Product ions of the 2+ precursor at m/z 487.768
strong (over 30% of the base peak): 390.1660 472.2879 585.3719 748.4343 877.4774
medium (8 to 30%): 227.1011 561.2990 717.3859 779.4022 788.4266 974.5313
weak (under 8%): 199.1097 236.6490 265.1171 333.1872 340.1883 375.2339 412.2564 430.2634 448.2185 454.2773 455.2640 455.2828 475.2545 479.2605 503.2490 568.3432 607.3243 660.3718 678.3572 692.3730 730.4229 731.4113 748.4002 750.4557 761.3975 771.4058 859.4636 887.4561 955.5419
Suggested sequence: PEYLPLSR - 0.99
Modified residues: none
Formula: C45H71N11O13
Share of listed intensity explained: 79%
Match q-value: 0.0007
From protein: Ceramide hydroxylase (cerH, A0A0H3C677)
Location: 126-133
Taxon: Caulobacter vibrioides
Observed mass: 973.521 Da
Specificity: one end was not made by the enzyme
Fragment assignments:
ion	m/z
y3	375.23
y4	472.29
y4++	236.65
y5	585.37
y6	748.43
y7	877.48
b2	227.10
b3	390.17
b4	503.25
y4-H2O	454.28
y4-NH3	455.26
y5-NH3	568.34
y6-H2O	730.42
y6-NH3	731.41
y7-H2O	859.46
a2	199.11
a4	475.25
precursor-NH3++	479.26
precursor	974.53

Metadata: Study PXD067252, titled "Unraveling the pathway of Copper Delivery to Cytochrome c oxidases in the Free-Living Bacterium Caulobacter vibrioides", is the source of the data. Taxon: Caulobacter vibrioides NA1000. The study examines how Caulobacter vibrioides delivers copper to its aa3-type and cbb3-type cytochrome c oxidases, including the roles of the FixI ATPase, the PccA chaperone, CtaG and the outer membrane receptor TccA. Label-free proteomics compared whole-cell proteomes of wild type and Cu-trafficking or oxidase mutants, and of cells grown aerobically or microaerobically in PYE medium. Sample details: strain: NA1000; material: whole cells. Proteolysis was carried out with trypsin. Instrument = timsTOF Pro.